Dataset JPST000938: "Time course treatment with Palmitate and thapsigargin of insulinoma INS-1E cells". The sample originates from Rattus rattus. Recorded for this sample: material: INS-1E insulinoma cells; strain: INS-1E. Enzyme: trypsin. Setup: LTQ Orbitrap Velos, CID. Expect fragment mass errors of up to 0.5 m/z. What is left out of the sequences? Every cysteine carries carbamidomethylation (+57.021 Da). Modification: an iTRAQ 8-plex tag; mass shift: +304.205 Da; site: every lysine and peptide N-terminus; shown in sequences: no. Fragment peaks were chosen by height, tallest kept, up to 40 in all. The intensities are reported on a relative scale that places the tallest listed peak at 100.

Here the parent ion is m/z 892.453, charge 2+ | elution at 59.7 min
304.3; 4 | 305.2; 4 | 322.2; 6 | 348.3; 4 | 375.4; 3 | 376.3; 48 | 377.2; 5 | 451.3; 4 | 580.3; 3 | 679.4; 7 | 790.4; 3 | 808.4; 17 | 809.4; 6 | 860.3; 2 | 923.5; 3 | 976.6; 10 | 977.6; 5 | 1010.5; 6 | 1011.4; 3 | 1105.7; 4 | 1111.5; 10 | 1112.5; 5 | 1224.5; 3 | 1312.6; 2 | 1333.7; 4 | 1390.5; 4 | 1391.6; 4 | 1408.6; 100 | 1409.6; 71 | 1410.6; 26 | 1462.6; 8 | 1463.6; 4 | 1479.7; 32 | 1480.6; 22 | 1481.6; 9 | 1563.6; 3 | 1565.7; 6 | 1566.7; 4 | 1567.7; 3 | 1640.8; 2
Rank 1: APSLTSDEVEEFR [very high]
Molecular formula: C70[13C]7H122N19[15N]O28 | Calculated monoisotopic mass: 1782.8943 Da | Share of listed intensity explained: 75% | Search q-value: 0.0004 | From protein: ATP-dependent RNA helicase (Ddx10, D3ZBY5) | Position in protein: 548-560 | Neutral mass: 1782.891 Da
Ions assigned:
304.3; 4 y2-H2O+ | 305.2; 4 y2-NH3+ | 322.2; 6 y2+ | 348.3; 4 a1+ | 375.4; 3 unknown | 376.3; 48 b1+ | 377.2; 5 b1+ isotope | 451.3; 4 y3+ | 580.3; 3 y4+ | 679.4; 7 y5+ | 790.4; 3 y6-H2O+ | 808.4; 17 y6+ | 809.4; 6 y6+ isotope | 860.3; 2 unknown | 923.5; 3 y7+ | 976.6; 10 b7+ | 977.6; 5 b7+ isotope | 1010.5; 6 y8+ | 1011.4; 3 y8+ isotope | 1105.7; 4 b8+ | 1111.5; 10 y9+ | 1112.5; 5 y9+ isotope | 1224.5; 3 y10+ | 1312.6; 2 unknown | 1333.7; 4 b10+ | 1390.5; 4 y12-H2O+ | 1391.6; 4 y12-NH3+ | 1408.6; 100 y12+ | 1409.6; 71 y12+ isotope | 1410.6; 26 unknown | 1462.6; 8 b11+ | 1463.6; 4 b11+ isotope | 1479.7; 32 unknown | 1480.6; 22 unknown | 1481.6; 9 unknown | 1563.6; 3 unknown | 1565.7; 6 unknown | 1566.7; 4 unknown | 1567.7; 3 unknown | 1640.8; 2 unknown